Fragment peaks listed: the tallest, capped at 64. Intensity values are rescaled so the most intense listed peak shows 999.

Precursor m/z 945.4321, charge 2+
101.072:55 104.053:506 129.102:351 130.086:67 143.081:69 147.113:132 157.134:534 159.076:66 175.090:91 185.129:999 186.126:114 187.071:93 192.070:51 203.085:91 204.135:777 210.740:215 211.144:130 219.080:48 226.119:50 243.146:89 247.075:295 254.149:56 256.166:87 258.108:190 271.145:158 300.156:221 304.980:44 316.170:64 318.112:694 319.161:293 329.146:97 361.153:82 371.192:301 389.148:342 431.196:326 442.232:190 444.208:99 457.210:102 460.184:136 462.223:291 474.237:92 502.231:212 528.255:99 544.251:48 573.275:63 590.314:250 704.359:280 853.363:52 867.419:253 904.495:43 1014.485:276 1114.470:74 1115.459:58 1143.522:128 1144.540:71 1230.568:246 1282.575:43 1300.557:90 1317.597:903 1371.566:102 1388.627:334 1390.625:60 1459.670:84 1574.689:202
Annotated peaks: 147.113 is y1 +K, 204.135 is y2 +G, 319.161 is y3 +D, 462.223 is y4 +E(+14.02), 590.314 is y5 +K, 704.359 is y6 +N, 867.419 is y7 +Y, 1014.485 is y8 +F, 1143.522 is y9 +E, 1230.568 is y10 +S, 1317.597 is y11 +S, 1388.627 is y12 +A, 1459.670 is y13 +A, 1574.689 is y14 +D, 853.363 is y15^2 +M, 185.129 is b2 +LA, 316.170 is b3 +M, 431.196 is b4 +D, 502.231 is b5 +A, 573.275 is b6 +A, 1300.557 is b12, 129.102 is y1-H2O, 130.086 is y1-NH3, 186.126 is y2-H2O, 444.208 is y4-H2O, 157.134 is a2, 474.237 is a5, 143.081 is internal-AA, 159.076 is internal-AS, 175.090 is internal-AM-CO, 187.071 is internal-DA, 203.085 is internal-AM, 219.080 is internal-MD-CO, 243.146 is internal-NK, 247.075 is internal-MD, 258.108 is internal-DAA, 318.112 is internal-AMD, 389.148 is internal-AMDA, 104.053 is Imm-M
Rank 1: LAMDAASSEFYNKE(+14.02)DGK
Certainty: 90%
Competing matches: none in contention
PTMs: methylation on E14
Calculated monoisotopic mass: 1888.8513 Da
Mass error: -0.9 ppm
Protein match: Enolase (eno, P37869)
Species: Bacillus subtilis

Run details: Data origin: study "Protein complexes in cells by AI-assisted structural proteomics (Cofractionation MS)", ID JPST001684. Derived from Bacillus subtilis subsp. subtilis str. 168. The study maps protein–protein interactions in Bacillus subtilis by combining in-cell crosslinking MS, co-fractionation MS and AlphaFold-Multimer structure prediction. In this co-fractionation dataset, lysates of cells crosslinked in vivo with DSSO and of untreated cells (three replicates each) were separated by size exclusion chromatography and fractions analysed by label-free LC-MS/MS to compare co-elution profiles. The sample: strain: 168. The proteins underwent trypsin digestion. The data come from Q Exactive.